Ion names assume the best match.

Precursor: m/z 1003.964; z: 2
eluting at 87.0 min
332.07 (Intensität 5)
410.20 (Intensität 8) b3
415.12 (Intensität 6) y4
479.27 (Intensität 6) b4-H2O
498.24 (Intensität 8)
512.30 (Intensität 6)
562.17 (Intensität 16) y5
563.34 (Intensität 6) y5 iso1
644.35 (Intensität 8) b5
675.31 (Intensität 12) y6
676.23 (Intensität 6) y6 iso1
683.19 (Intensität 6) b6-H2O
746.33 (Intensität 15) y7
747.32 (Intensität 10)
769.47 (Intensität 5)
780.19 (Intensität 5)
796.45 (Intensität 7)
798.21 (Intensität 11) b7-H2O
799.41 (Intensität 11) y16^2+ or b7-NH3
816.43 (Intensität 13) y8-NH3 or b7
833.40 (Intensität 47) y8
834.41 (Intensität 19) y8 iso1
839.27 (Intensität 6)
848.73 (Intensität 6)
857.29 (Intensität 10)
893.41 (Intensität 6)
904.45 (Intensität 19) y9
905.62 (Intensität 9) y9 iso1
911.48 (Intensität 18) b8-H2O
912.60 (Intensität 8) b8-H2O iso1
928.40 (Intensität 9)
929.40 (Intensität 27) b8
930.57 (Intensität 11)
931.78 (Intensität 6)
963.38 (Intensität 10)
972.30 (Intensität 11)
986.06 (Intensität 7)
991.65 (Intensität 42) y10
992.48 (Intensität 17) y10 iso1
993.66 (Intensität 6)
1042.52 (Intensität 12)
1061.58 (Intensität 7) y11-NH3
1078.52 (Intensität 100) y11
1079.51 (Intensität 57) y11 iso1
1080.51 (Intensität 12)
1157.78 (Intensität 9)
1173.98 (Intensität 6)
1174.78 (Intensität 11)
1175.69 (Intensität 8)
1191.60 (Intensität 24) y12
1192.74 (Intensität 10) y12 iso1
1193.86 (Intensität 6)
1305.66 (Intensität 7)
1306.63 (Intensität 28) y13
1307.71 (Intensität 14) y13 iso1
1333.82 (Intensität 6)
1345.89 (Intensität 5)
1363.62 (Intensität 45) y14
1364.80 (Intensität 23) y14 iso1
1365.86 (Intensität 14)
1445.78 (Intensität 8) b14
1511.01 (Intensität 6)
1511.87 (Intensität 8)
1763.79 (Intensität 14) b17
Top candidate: FFDSFGN[+0.9840]LSSASAIM[+15.9949]GNPK
Estimated confidence: confident, 98%
Also possible: none found
Chemical formula: C89H131N21O30S; Calculated monoisotopic mass: 2005.9091 Da; Share of listed intensity explained: 73%; Bonds covered: 13 of 18; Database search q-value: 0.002; Precursor neutral mass: 2005.913 Da

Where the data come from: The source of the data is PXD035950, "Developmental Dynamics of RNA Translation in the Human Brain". Biological source: Homo sapiens. Cleavage enzyme: trypsin. For these measurements the instrument was LTQ Orbitrap Velos and fragmentation was done by CID. Expect fragment mass errors of up to 0.5 m/z.